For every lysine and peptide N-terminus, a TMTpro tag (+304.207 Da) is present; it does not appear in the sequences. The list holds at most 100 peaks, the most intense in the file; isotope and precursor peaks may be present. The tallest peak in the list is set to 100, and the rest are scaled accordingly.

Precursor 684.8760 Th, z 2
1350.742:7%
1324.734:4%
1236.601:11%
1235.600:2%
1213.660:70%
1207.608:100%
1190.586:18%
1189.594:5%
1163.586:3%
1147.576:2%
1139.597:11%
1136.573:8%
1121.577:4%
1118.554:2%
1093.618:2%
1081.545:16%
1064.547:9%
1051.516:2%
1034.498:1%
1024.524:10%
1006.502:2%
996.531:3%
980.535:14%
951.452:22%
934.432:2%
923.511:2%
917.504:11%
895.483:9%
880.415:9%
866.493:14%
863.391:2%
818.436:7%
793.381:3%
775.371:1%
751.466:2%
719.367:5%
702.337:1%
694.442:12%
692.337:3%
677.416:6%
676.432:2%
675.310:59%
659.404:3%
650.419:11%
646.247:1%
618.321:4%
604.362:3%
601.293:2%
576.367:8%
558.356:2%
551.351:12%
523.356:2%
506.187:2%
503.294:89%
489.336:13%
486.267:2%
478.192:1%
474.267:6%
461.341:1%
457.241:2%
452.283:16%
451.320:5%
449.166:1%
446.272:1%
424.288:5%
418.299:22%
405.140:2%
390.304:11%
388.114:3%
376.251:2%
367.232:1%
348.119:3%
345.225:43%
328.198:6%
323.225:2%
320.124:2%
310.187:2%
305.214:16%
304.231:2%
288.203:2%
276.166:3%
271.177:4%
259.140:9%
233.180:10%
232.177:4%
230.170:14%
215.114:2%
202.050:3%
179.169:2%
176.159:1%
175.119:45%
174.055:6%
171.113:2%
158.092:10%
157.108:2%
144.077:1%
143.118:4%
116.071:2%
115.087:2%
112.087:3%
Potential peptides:
* LADFDQSIR: confident
Mods: only the fixed ones
Theoretical neutral mass: 1367.7370 Da
Precursor mass error: +0.3 ppm
Bonds covered: 7 of 8
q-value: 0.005
Source protein: 2-5A-dependent ribonuclease (Rnasel, Q05921)
Protein's organism: Mus musculus
Precursor neutral mass: 1367.737 Da
Order not fixed by the main ion series: Q6-S7
Peak labels: y1 at 175.119 | y2 at 288.203 | y4 at 503.294 | y5 at 618.321 | y7 at 880.415 | y8 at 951.452 | b1 at 418.299 | b2 at 489.336 | b3 at 604.362 | b7 at 1081.545 | y1-18 at 157.108 | y1-17 at 158.092 | y2-17 at 271.177 | y4-17 at 486.267 | y5-17 at 601.293 | y7-17 at 863.391 | y8-17 at 934.432 | a1 at 390.304 | a2 at 461.341 | a3 at 576.367 | internal ADFD at 449.166 | internal FDQS at 478.192 | internal DFDQ at 506.187 | imm(R-17) at 112.087 | whole tag at 305.214

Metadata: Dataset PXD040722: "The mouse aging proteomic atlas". The sample was taken from Mus musculus. Sample details: strain: C57BL/6J; genotype: wild type; mixed in run: ages 6, 15, 24 and 30 months. Digest: trypsin. These spectra were measured on Orbitrap Fusion Lumos.